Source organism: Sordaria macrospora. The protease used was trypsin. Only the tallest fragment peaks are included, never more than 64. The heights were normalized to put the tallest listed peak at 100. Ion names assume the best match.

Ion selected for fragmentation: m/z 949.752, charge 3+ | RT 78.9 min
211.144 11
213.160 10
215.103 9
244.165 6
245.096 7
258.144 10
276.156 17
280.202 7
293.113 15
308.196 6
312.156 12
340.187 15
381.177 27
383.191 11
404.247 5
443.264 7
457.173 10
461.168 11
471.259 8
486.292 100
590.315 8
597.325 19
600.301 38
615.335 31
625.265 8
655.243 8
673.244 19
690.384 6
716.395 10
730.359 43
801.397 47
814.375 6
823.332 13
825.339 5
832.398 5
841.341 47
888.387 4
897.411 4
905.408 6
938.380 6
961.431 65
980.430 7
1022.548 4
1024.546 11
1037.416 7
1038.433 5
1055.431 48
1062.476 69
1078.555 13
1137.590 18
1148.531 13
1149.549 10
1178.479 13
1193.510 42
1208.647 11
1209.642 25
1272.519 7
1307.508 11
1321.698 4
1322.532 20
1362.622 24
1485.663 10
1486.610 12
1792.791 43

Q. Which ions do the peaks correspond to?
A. y2 at 276.156, y4 at 486.292, y5 at 615.335, y6 at 730.359, y7 at 801.397, y8 at 961.431, y9 at 1062.476, y10 at 1193.510, y15 at 1792.791, b2 at 215.103, b3 at 312.156, b4 at 383.191, b10 at 1055.431, b13 at 1362.622, y2-18 at 258.144, y5-18 at 597.325, y15-17^2 at 888.387, b10-18 at 1037.416, int(PL) at 211.144, int(PM[Oxidation]) at 245.096, int(YE) at 293.113, int(PPL) at 308.196, int(EPL) at 340.187, int(PAPD) at 381.177, int(PDPM[Oxidation]) at 457.173, int(PM[Oxidation]SE) at 461.168, int(PPLY) at 471.259, int(PPLYE) at 600.301, int(PAPDPM[Oxidation]) at 625.265, int(PDPM[Oxidation]SE) at 673.244

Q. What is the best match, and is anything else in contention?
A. DVPAPDPM[Oxidation]SEPPLYEMTC[Carbamidomethyl]ADEPLEK, 95%

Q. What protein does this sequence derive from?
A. Multicopper oxidase (SMACR_03042, A0A8S8ZTW7), residues 451 to 475.

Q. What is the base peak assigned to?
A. At m/z 486.292: y4, corresponding to the last 4 residues (PLEK), charge 1+.

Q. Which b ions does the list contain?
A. b2, b3, b4, b10 and b13.